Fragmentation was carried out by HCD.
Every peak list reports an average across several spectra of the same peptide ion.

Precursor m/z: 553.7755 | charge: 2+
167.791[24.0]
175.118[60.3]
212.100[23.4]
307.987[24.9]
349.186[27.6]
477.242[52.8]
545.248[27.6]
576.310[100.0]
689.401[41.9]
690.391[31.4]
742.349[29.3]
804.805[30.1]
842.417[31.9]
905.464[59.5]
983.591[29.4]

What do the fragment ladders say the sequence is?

At charge 2+, a precursor m/z of 553.7755 gives a neutral mass of 1105.536 Da.

For the y series, read from the C-terminus and start from water plus a proton (19.018):
y1 175.118: +156.100 = R
y3 349.186: +174.068 = perhaps S + S
y4 477.242: +128.056 = Q
y5 576.310: +99.068 = V
y6 689.401: +113.091 = L/I
y8 905.464: +216.063 = a gap, perhaps D + T, or E + S
The whole peptide (MH+) lies 201.08 above the last y ion, matching a gap, perhaps N + S

From these steps alone: {201.08}{216.063}LVQ{174.068}R. L is written for L/I.

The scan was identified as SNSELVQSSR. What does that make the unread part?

- SN: calculated 201.075, observed 201.08
- SE: calculated 216.075, observed 216.063
- SS: calculated 174.064, observed 174.068
Total: 1105.536 Da calculated, 1105.536 Da from the precursor.

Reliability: 99%
Peak labels: 175.118: y1, 349.186: y3, 477.242: y4, 545.248: precursor-NH3^2, 576.310: y5, 689.401: y6, 905.464: y8